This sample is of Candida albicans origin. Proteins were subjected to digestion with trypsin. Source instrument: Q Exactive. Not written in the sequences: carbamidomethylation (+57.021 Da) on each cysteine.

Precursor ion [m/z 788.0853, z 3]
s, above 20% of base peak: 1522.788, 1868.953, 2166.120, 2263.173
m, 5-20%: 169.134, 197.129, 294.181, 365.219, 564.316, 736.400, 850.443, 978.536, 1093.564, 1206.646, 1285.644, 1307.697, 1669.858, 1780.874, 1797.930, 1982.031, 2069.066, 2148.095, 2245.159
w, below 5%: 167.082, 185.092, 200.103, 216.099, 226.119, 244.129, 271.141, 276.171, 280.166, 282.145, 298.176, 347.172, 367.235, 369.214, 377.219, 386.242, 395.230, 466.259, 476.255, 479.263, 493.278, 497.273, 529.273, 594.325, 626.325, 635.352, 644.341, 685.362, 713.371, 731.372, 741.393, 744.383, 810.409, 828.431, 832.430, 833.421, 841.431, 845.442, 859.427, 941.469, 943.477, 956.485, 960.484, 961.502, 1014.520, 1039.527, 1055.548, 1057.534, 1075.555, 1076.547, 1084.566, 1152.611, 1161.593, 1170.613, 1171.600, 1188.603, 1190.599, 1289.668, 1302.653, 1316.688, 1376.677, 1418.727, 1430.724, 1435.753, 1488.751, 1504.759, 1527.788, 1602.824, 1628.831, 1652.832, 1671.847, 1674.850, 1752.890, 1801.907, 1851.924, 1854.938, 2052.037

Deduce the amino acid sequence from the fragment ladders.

The precursor m/z of 788.0853 at charge 3+ translates to a neutral mass of 2361.234 Da.

y ladder from the C-terminus, baseline water + proton = 19.018:
y? 365.219: +346.201 = a gap (residues unknown)
y? 493.278: +128.059 = Q
y? 564.316: +71.038 = A
y? 635.352: +71.036 = A
y? 736.400: +101.048 = T
y? 850.443: +114.043 = N
y? 978.536: +128.093 = K
y? 1093.564: +115.028 = D
y? 1206.646: +113.082 = L/I
y? 1307.697: +101.051 = T
y? 1435.753: +128.056 = Q
y? 1522.788: +87.035 = S
y? 1669.858: +147.070 = F
y? 1797.930: +128.072 = Q
y? 1868.953: +71.023 = A
y? 1982.031: +113.078 = L/I
y? 2166.120: +184.089 = perhaps P + S (order unknown)
y? 2263.173: +97.053 = P
Last y ion to whole peptide (MH+): 99.07 = V

b series | from N-terminus | start H+ (1.007):
b2 197.129: +196.122 = perhaps P + V (order unknown)
b3 294.181: +97.052 = P
b? 1055.548: +761.367 = a gap (residues unknown)
b? 2069.066: +1013.518 = a gap (residues unknown)
Subtracting water and the last b ion from MH+: 275.16 = perhaps F + K (order unknown)

Across the two ladders, b 294.181 to the complement of y 1982.031: 87.04 = S
Across the two ladders, b 2069.066 to the complement of y 365.219: 71.04 = A

Reading, N- to C-terminus: VPPSLAQFSQTLDKNTAAQA<gap 275.16> (unresolved stretches are given as masses). Leu and Ile weigh the same, so both are written L.

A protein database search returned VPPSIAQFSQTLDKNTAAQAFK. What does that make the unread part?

275.16: FK, 275.163 by calculation
Peptide mass: 2361.233 Da (calculated).

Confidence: high, 99%
Annotation: int PS-H2O at 167.082; a2 at 169.134; int PS at 185.092; b2 at 197.129; int AQ at 200.103; int SQ at 216.099; int DK at 244.129; int AAQ at 271.141; b3-H2O at 276.171; int PSI-H2O at 280.166; int PPS at 282.145; b3 at 294.181; int PSI at 298.176; int AQF at 347.172; y3 at 365.219; int PSIA at 369.214; int PPSI at 395.230; y4-NH3 at 476.255; y4 at 493.278; int PSIAQ at 497.273; y5 at 564.316; int PPSIAQ at 594.325; y6 at 635.352; int PSIAQF at 644.341; y7 at 736.400; y8-H2O at 832.430; y8-NH3 at 833.421; y8 at 850.443; y9 at 978.536; b10 at 1055.548; y10-H2O at 1075.555; y10-NH3 at 1076.547; y10 at 1093.564; y11 at 1206.646; y12 at 1307.697; y13-NH3 at 1418.727; y13 at 1435.753; y14 at 1522.788; y15-NH3 at 1652.832; y15 at 1669.858; y16-NH3 at 1780.874; y16 at 1797.930; y17 at 1868.953; y18 at 1982.031; b20-NH3 at 2052.037; b20 at 2069.066; y20-H2O at 2148.095; y20 at 2166.120; y21-H2O at 2245.159; y21 at 2263.173